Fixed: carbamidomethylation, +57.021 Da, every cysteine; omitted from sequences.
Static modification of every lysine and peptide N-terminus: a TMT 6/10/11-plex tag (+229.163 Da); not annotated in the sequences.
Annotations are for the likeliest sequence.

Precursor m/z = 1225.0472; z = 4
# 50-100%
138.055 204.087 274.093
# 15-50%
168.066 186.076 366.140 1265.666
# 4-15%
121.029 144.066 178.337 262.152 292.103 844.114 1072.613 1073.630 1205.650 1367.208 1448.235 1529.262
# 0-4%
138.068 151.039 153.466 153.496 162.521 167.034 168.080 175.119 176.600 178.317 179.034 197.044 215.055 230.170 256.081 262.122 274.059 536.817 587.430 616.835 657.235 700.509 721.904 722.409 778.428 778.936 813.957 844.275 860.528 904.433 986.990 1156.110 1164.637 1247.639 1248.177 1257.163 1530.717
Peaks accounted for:
y1 175.119
y2 262.152
b1 587.430
b2 700.509
b3 860.528
b5 1072.613
b5++ 536.817
b6++ 616.835
b8++ 721.904
b9++ 778.428
b10++ 813.957
HexNAc fragment 138.055
HexNAc fragment 144.066
HexNAc-2H2O 168.066
HexNAc-H2O 186.076
HexNAc 204.087
NeuAc-H2O 274.093
NeuAc 292.103
HexHexNAc 366.140
HexHexNAcNeuAc 657.235
Y1+++ 844.114
Y1++ 1265.666
Y2++ 1367.208
Y3++ 1448.235
Y4++ 1529.262
whole tag 230.170
b8++ M+1 722.409
b9++ M+1 778.936
Leading candidate: KLCPDCPLLAPLN[Glycan:HexNAc5Hex6NeuAc2]DSR (prob. 90%)
Modifications: an N-glycan of composition HexNAc5Hex6NeuAc2 on N13
Elemental formula: C193[13C]8H332N32[15N]2O100S2
Theoretical neutral mass: 4896.1589 Da
Mass error: +0.2 ppm
Matched intensity: 86%
Protein match: Alpha-2-HS-glycoprotein (AHSG, P12763)
Location: 144-159

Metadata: The sample originates from Homo sapiens. The sample: material: cultured cells. Proteins were proteolysed with trypsin. Instrument used: Orbitrap Fusion Lumos. Fragmentation used: HCD.